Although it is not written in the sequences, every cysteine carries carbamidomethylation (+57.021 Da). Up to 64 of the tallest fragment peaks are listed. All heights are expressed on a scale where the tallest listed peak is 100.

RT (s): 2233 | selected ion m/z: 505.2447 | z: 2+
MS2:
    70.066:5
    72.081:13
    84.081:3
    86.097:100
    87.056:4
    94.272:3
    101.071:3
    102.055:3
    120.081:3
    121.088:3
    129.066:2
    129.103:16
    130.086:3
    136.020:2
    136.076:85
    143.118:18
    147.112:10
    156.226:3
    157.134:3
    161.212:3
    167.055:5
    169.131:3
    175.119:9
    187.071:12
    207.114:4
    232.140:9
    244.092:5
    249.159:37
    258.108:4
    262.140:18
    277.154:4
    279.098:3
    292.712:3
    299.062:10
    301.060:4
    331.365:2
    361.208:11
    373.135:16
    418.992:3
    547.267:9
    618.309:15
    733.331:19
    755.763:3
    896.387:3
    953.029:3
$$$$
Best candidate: LYDAGEVDK (secure)
Modifications: none; Theoretical neutral mass: 1008.4764 Da; Precursor error: -1.5 ppm; Share of listed intensity explained: 79%; Cleavages seen: 7 of 8; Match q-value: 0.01; Precursor neutral mass: 1008.475 Da
Annotation: imm(V) 72.08 | imm(K-NH3) 84.08 | imm(L/I) 86.10 | int(AG-CO) 101.07 | imm(E) 102.06 | int(AG) 129.07 | y1-H2O 129.10 | y1-NH3 130.09 | imm(Y) 136.08 | y1 147.11 | int(DA) 187.07 | int(DAG) 244.09 | a2 249.16 | int(AGE) 258.11 | y2 262.14 | b2 277.15 | int(YD) 279.10 | y3 361.21 | int(DAGE) 373.14 | y5 547.27 | y6 618.31 | y7 733.33 | y8 896.39

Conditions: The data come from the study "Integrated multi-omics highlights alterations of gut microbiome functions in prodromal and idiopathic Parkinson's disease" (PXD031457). Multi-omics study (metagenomics, metatranscriptomics, metabolomics and metaproteomics) of fecal microbiomes from people with Parkinson's disease, people with idiopathic REM sleep behaviour disorder (a prodrome of Parkinson's disease) and healthy controls. These runs are label-free metaproteomics of stool samples, aimed at functional differences of the gut microbiome between the groups. Sample conditions: organism: human gut metagenome; material: feces. The enzyme used for digestion was trypsin. Instrument for these spectra: Q Exactive HF.